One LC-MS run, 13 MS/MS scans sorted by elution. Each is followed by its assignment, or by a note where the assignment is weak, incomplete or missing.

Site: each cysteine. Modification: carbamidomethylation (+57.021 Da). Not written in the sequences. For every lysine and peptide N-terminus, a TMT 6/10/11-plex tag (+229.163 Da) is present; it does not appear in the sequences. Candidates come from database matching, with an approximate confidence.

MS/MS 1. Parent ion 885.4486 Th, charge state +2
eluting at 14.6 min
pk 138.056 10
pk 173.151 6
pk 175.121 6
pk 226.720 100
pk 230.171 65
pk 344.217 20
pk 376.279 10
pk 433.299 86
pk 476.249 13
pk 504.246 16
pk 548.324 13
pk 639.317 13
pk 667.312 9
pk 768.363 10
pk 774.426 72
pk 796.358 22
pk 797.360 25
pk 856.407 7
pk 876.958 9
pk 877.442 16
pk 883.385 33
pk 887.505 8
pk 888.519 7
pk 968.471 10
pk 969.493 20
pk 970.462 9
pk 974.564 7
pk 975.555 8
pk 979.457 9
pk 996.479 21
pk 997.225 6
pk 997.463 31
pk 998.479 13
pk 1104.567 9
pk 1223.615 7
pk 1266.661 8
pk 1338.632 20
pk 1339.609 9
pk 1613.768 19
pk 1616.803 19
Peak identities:
433.299	y2
774.426	y5
230.171	tag ion
883.385	b5
796.358	b4
996.479	b6
344.217	b1
504.246	b2
476.249	a2
639.317	a3
548.324	y3
968.471	a6
768.363	a4
376.279	y1
667.312	b3
876.958	p-NH3 2+
979.457	b6-NH3
887.505	y6
975.555	y7 isotope
1266.661	y9
888.519	y6 isotope
974.564	y7
Likeliest peptide: NCYESLPEDGK
Assignment confidence: 0.99
Alternatives: none
Chemical formula: C70[13C]8H122N16[15N]2O26S; Explained intensity: 59%

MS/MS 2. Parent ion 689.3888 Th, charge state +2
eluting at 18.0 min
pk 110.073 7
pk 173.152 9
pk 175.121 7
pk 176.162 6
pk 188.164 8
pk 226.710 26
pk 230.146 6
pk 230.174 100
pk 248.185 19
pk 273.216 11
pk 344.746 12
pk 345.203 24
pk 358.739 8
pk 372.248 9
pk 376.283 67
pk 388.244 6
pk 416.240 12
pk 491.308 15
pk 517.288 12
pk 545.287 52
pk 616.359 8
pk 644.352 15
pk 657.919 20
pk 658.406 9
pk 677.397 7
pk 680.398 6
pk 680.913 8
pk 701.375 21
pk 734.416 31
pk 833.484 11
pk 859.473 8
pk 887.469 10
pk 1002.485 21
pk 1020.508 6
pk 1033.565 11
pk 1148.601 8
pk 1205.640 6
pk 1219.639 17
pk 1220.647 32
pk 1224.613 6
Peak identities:
230.174	tag ion
376.283	y1
545.287	b3
734.416	y4
345.203	b1
701.375	b5
1002.485	b7
644.352	b4
491.308	y2
416.240	b2
517.288	y7 2+
833.484	y5
1033.565	y7
887.469	b6
616.359	a4
859.473	a6
677.397	y3
388.244	a2
Likeliest peptide: DAEVGWDK
Assignment confidence: 0.99
Alternatives: none
Chemical formula: C56[13C]8H98N12[15N]2O19; Explained intensity: 64%

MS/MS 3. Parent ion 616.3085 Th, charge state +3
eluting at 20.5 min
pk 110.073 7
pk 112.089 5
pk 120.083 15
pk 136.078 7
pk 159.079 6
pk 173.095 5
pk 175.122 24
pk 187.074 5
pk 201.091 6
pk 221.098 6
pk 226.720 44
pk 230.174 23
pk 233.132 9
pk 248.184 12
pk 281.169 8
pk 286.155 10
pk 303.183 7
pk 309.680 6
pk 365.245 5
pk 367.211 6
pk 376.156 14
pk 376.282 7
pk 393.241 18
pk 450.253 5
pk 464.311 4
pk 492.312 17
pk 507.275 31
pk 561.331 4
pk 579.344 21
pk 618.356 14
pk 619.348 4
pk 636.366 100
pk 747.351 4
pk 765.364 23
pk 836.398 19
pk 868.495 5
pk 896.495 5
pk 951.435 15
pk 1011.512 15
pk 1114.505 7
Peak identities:
636.366	b4
507.275	y4
175.122	y1
230.174	tag ion
765.364	y6
579.344	b3
836.398	y7
393.241	b1
492.312	b2
951.435	y8
120.083	imm F
1011.512	b7
618.356	b4-H2O
376.156	internal-PYD
286.155	y2-NH3
136.078	imm Y
303.183	y2
1114.505	y9
159.079	internal-DA-CO
201.091	internal-AE
173.095	internal-AE-CO
365.245	a1
896.495	b6
868.495	a6
187.074	internal-DA
112.089	imm R-NH3
450.253	y3
747.351	y6-H2O
561.331	b3-H2O
464.311	a2
Likeliest peptide: YVSGPYDAEEGFQR
Assignment confidence: 0.99
Alternatives: none
Chemical formula: C80[13C]4H120N19[15N]O27; Explained intensity: 80%

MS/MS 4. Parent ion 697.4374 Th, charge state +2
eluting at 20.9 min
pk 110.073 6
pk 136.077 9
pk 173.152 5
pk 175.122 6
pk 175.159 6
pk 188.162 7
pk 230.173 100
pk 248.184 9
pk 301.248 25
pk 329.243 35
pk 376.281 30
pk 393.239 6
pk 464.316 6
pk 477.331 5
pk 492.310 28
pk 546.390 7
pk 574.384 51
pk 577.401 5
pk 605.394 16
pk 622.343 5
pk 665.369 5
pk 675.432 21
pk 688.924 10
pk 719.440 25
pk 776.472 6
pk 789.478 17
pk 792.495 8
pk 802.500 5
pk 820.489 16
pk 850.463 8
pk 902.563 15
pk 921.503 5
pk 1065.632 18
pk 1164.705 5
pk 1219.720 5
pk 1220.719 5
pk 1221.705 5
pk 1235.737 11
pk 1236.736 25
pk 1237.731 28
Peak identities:
230.173	tag ion
574.384	y3
329.243	b1
376.281	y1
492.310	b2
719.440	b4
301.248	a1
675.432	y4
1065.632	y7
789.478	y5
605.394	b3
820.489	b5
902.563	y6
688.924	p-NH3 2+
136.077	imm Y
792.495	a5
464.316	a2
477.331	y2
577.401	a3
Likeliest peptide: VYLNTPTK
Assignment confidence: 0.99
Alternatives: none
Chemical formula: C59[13C]8H110N12[15N]2O17; Explained intensity: 72%
Likely also present: YTGAIDAVK (2+), giving y3 546.390, b4 622.343, b6 850.463, b7 921.503

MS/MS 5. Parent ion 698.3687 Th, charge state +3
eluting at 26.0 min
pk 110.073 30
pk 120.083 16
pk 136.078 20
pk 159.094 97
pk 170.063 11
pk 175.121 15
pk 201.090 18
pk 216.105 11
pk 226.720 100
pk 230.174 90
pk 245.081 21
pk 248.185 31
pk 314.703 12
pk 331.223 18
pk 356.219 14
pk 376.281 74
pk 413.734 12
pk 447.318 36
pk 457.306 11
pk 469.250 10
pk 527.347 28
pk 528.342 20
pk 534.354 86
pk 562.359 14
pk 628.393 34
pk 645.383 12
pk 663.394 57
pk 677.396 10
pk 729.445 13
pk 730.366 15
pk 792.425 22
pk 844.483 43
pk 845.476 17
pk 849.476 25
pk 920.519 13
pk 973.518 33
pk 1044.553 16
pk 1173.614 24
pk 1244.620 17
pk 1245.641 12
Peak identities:
159.094	imm W
230.174	tag ion
534.354	y3
376.281	y1
663.394	y4
844.483	b6
447.318	y2
628.393	b4
973.518	b7
527.347	b3
849.476	y5
1173.614	b9
245.081	internal-DE
528.342	b3 isotope
331.223	b1
201.090	internal-EA
1244.620	b10
845.476	b6 isotope
1044.553	b8
729.445	b5
920.519	y6
645.383	y4-H2O
1245.641	b10 isotope
Likeliest peptide: TPVTTDEAEAWESAK
Assignment confidence: 0.99
Alternatives: none
Chemical formula: C86[13C]8H147N19[15N]2O32; Explained intensity: 69%

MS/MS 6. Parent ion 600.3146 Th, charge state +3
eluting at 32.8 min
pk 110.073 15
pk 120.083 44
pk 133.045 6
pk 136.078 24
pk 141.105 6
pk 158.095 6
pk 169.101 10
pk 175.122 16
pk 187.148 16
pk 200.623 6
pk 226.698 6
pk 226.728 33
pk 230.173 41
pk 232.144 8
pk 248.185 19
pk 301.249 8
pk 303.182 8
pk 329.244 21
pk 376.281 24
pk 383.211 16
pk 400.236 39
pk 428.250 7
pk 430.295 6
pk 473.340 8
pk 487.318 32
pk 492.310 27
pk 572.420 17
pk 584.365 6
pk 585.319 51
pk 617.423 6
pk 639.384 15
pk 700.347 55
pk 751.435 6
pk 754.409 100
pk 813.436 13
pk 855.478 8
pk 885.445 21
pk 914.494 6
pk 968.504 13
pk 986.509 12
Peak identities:
754.409	b4
700.347	y7
585.319	y6
120.083	imm F
230.173	tag ion
400.236	y4
492.310	b2
136.078	imm Y
329.244	b1
885.445	b5
175.122	y1
383.211	y4-NH3
639.384	b3
813.436	y8
986.509	b6
169.101	internal-PA
303.182	y3
301.249	a1
232.144	y2
158.095	y1-NH3
914.494	y9
141.105	internal-PA-CO
200.623	y4 2+
Likeliest peptide: VYFDMTIDGQPAGR
Assignment confidence: 0.99
Alternatives: none
Chemical formula: C77[13C]4H124N19[15N]O24S; Explained intensity: 71%

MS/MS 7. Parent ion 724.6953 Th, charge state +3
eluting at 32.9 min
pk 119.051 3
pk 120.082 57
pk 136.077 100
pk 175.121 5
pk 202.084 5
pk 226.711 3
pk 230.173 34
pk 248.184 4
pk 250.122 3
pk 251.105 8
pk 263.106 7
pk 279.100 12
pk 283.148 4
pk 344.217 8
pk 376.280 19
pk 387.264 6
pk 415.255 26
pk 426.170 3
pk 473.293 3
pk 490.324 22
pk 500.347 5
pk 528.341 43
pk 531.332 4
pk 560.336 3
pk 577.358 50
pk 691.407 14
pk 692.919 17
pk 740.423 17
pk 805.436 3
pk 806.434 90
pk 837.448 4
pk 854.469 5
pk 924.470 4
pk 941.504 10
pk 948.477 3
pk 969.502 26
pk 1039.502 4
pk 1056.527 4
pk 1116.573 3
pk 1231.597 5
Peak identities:
136.077	imm Y
806.434	b5
120.082	imm F
577.358	y3
528.341	b3
230.173	tag ion
415.255	b2
969.502	b6
490.324	y2
376.280	y1
740.423	y4
691.407	b4
279.100	internal-YD
941.504	y6
251.105	internal-YS
344.217	b1
263.106	internal-FD
387.264	a2
854.469	y5
1231.597	b8
202.084	internal-SN
500.347	a3
1056.527	y7
837.448	y5-NH3
924.470	y6-NH3
1039.502	y7-NH3
1116.573	b7
473.293	y2-NH3
426.170	internal-DYF
560.336	y3-NH3
Likeliest peptide: NAIYDYFDSNYSNK
Assignment confidence: 0.90
Alternatives: none
Chemical formula: C93[13C]8H144N20[15N]2O31; Explained intensity: 92%

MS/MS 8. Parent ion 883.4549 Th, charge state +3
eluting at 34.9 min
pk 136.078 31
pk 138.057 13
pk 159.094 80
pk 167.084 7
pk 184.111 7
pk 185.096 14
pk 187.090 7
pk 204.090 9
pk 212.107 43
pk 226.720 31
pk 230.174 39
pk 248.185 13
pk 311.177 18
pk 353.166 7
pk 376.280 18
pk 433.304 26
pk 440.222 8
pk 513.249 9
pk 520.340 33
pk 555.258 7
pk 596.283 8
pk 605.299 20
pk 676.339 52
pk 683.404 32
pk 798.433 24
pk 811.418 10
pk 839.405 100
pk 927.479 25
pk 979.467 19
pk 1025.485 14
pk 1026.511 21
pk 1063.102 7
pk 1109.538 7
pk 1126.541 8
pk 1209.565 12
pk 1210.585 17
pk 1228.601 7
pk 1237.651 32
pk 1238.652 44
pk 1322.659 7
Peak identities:
839.405	b5
159.094	imm W
676.339	b4
1238.652	y9 isotope
212.107	internal-PN
230.174	tag ion
520.340	y3
683.404	y4
1237.651	y9
136.078	imm Y
433.304	y2
927.479	y6
798.433	y5
605.299	b3
311.177	internal-PNV
376.280	y1
1210.585	b8-H2O isotope
1025.485	b6
1209.565	b8-H2O
811.418	a5
440.222	internal-PNVE
1126.541	b7
1322.659	b9-H2O
184.111	internal-PN-CO
555.258	internal-PNVED
Likeliest peptide: QCSAYWTTLAPNVEDYSGK
Assignment confidence: 0.99
Alternatives: none
Chemical formula: C112[13C]8H180N26[15N]2O37S; Explained intensity: 80%

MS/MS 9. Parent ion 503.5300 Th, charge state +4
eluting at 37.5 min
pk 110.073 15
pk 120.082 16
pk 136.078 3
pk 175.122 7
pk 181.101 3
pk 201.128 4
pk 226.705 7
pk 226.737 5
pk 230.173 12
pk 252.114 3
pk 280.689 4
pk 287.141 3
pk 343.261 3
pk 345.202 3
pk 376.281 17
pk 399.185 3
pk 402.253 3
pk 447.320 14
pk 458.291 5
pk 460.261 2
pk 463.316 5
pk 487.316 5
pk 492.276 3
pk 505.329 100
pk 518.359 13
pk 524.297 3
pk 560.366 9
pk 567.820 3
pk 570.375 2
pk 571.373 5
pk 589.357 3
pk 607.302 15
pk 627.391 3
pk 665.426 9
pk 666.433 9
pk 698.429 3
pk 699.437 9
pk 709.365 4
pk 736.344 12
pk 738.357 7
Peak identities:
376.281	y1
120.082	imm F
607.302	b3
110.073	imm H
447.320	y2
518.359	y3
230.173	tag ion
736.344	b4
665.426	y4
399.185	internal-FNH
345.202	b1
492.276	b2
Likeliest peptide: DFDEVLFNHFAAK
Assignment confidence: 0.99
Alternatives: none
Chemical formula: C89[13C]8H141N19[15N]2O25; Explained intensity: 37%

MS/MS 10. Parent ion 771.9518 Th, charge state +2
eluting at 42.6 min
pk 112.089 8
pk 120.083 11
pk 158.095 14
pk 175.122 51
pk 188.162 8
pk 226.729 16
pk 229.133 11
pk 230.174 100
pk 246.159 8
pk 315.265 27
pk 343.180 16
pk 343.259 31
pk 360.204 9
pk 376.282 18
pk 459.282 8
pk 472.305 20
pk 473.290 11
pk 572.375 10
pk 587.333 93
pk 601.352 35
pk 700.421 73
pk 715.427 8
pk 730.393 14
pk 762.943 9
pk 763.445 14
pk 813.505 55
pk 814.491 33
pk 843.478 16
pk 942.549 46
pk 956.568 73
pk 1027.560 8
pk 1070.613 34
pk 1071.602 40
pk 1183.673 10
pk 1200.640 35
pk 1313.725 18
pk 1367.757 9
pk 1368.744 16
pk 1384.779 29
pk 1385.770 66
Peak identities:
230.174	tag ion
587.333	b3
700.421	b4
956.568	y8
813.505	b5
175.122	y1
942.549	b6
1071.602	y9
601.352	y5
1200.640	y10
1070.613	b7
343.259	b1
315.265	a1
472.305	b2
343.180	y3-NH3
843.478	y7
763.445	p-NH3 2+
730.393	y6
158.095	y1-NH3
229.133	y2-NH3
473.290	y4
762.943	p-H2O 2+
360.204	y3
246.159	y2
112.089	imm R-NH3
Likeliest peptide: LEDLIEQLNAR
Assignment confidence: 0.99
Alternatives: none
Chemical formula: C64[13C]4H116N17[15N]O22; Explained intensity: 76%

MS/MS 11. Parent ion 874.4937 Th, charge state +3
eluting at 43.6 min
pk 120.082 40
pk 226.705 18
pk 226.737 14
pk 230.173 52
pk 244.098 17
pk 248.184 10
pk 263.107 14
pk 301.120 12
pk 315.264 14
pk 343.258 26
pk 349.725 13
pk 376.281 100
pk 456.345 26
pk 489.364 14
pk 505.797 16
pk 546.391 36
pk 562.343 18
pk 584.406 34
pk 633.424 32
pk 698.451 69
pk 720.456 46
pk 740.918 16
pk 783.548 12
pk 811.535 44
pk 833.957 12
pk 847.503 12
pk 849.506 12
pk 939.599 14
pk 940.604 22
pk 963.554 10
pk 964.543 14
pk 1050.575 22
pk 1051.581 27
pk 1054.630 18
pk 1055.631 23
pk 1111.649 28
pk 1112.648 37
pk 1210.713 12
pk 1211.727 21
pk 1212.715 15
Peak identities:
376.281	y1
698.451	b4
230.173	tag ion
720.456	y5
811.535	b5
120.082	imm F
1112.648	b8 isotope
546.391	y3
584.406	b3
633.424	y4
1111.649	b8
1051.581	y8 isotope
343.258	b1
456.345	b2
1055.631	b7 isotope
1050.575	y8
1054.630	b7
244.098	internal-QD
263.107	internal-FD
939.599	b6
315.264	a1
489.364	y2
783.548	a5
301.120	internal-QDG
1210.713	b9
849.506	y6
963.554	y7
Likeliest peptide: ILQNIQDGVFDVSNESSGIK
Assignment confidence: 0.99
Alternatives: none
Chemical formula: C109[13C]8H191N27[15N]2O38; Explained intensity: 80%

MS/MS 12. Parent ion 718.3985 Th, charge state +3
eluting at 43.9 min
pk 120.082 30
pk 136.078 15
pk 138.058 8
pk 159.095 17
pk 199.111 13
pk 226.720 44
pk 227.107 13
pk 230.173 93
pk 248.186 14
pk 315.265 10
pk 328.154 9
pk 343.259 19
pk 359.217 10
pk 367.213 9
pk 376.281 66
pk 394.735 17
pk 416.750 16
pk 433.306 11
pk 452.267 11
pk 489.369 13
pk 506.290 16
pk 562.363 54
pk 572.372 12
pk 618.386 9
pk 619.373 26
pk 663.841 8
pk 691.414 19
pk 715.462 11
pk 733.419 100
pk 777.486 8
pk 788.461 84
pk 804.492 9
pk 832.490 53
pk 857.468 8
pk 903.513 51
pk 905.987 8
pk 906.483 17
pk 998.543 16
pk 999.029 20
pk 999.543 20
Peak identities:
733.419	b4
230.173	tag ion
788.461	y4
376.281	y1
562.363	y2
832.490	b5
120.082	imm F
619.373	b3
999.543	y6-NH3
691.414	y3
159.095	imm W
394.735	y4 2+
506.290	b2
227.107	internal-PE
199.111	internal-PE-CO
359.217	b1
804.492	a5
Likeliest peptide: EFLNVAM[+15.9949]SIDPEWK
Assignment confidence: 0.50
Alternatives: EFINVAM[+15.9949]SIDPEWK [0.50]
Leucine and isoleucine cannot be told apart here.

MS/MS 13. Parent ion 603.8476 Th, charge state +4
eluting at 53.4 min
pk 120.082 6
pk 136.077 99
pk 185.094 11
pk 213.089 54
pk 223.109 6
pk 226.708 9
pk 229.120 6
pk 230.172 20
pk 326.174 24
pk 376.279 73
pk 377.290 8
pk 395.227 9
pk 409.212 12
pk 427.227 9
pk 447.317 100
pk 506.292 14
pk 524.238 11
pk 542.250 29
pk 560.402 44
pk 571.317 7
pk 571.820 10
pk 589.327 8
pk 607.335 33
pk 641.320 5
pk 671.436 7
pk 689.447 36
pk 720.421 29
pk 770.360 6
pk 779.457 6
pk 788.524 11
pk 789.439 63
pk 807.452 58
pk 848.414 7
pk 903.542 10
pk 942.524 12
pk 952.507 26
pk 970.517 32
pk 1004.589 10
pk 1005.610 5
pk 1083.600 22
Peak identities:
447.317	y2
136.077	imm Y
376.279	y1
789.439	b5-H2O
807.452	b5
213.089	internal-PD
560.402	y3
689.447	y4
607.335	b3
970.517	b6
542.250	internal-PDLTD
720.421	b4
952.507	b6-H2O
326.174	internal-LPD
1083.600	b7
230.172	tag ion
942.524	a6
185.094	internal-PD-CO
903.542	y6
1004.589	y7
427.227	internal-PDLT
589.327	b3-H2O
671.436	y4-H2O
229.120	internal-DL
120.082	imm F
779.457	a5
1005.610	y7 isotope
641.320	internal-PDLTDV
Likeliest peptide: FETLSYLPDLTDVELAK
Assignment confidence: 0.99
Alternatives: none
Chemical formula: C106[13C]8H180N20[15N]2O34; Explained intensity: 88%

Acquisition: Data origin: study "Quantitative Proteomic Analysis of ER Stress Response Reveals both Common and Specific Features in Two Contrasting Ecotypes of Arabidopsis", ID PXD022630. Organism(s): Arabidopsis thaliana. The sample: material: whole seedlings. Protein cleavage by trypsin. Instrument used: Q Exactive. Fragmentation used: HCD.